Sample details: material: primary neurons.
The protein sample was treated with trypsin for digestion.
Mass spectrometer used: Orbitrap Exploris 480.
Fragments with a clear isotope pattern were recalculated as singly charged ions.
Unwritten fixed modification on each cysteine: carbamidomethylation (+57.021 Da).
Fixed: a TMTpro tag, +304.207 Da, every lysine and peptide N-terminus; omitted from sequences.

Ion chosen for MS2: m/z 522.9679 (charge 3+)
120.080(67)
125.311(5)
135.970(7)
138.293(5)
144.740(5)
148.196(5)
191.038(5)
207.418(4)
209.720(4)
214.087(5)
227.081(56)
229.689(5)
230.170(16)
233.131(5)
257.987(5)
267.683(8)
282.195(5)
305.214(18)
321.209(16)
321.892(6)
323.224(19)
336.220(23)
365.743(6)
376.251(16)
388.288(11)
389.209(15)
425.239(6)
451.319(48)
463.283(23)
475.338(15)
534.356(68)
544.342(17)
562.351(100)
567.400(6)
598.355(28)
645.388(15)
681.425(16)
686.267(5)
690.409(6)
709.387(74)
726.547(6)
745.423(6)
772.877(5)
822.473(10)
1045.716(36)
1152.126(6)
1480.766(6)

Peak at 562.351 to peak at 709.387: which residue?
Gap of 147.036 observed, consistent with residue mass 147.035 for methionine (M) with oxidation.

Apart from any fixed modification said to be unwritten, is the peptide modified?
Yes, the peptide is modified: oxidation on M4 and oxidation on M7.

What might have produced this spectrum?
ASVM[Oxidation]LFM[Oxidation]K
Confidence: 99%

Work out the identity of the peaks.
451.32 y1, 598.36 y2, 745.42 y3, 376.25 b1, 463.28 b2, 562.35 b3, 709.39 b4, 822.47 b5, 681.43 y3-CH4SO, 544.34 b3-H2O, 645.39 b4-CH4SO, 534.36 a3, 120.08 immonium F, 305.21 whole tag

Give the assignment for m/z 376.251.
The signal at m/z 376.251 corresponds to b1, namely the first residue (A), charge 1+.